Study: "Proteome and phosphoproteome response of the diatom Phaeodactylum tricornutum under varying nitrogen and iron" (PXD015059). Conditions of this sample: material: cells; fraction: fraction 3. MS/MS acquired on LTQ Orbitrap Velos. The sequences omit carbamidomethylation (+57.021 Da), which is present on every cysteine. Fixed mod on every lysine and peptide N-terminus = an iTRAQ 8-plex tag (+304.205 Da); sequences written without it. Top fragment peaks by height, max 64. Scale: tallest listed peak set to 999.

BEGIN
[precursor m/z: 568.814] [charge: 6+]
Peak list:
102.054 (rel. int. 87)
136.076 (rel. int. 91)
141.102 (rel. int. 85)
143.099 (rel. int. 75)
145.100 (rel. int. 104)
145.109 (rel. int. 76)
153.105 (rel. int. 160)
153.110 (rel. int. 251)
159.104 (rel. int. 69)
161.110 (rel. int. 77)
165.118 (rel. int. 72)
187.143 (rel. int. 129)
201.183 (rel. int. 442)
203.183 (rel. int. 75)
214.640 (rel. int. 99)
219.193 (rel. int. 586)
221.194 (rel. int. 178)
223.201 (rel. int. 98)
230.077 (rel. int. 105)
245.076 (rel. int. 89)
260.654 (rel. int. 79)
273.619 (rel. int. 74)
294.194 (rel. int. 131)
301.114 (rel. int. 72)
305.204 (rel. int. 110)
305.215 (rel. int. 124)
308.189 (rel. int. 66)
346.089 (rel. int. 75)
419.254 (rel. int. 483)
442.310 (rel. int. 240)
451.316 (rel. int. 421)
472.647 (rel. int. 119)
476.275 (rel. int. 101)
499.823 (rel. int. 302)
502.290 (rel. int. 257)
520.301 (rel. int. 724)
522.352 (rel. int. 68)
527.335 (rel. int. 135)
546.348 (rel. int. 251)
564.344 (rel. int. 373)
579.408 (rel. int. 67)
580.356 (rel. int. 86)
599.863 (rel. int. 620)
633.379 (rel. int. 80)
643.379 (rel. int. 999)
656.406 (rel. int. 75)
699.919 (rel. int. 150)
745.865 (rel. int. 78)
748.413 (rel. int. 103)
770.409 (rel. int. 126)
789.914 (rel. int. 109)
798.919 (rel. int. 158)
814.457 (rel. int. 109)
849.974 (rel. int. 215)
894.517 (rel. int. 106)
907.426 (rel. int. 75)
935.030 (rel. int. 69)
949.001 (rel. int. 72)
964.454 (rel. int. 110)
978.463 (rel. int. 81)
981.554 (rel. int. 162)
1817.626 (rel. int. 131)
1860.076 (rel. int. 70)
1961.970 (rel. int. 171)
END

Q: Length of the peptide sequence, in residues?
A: Length: 20 residues.

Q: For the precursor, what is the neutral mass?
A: With 1.00728 as the proton mass, (m/z − 1.00728) × 6 = 3406.840 Da.

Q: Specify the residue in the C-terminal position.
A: It is lysine (K).

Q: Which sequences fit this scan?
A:
1) NTLDDDEKGLADNLSAEDKK - high, 99%

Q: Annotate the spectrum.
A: 643.379 -> y6++, 520.301 -> b2, 599.863 -> y5++, 419.254 -> b1, 451.316 -> y1, 564.344 -> y4++, 499.823 -> y3++, 502.290 -> b2-H2O, 442.310 -> y2++, 849.974 -> y10++, 798.919 -> b9++, 699.919 -> y7++, 770.409 -> b8++, 305.215 -> tag ion, 814.457 -> y9++, 789.914 -> b9-H2O++, 230.077 -> internal DN, 748.413 -> b4, 245.076 -> internal DE, 102.054 -> E immonium, 978.463 -> b6, 633.379 -> b3, 346.089 -> internal DDD, 301.114 -> internal ADN, 935.030 -> y12++

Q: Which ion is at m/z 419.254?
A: At m/z 419.254 the ion is b1, which denotes the first residue (N), charge 1+.

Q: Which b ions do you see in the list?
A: b1, b2, b3, b4, b6, b8 and b9.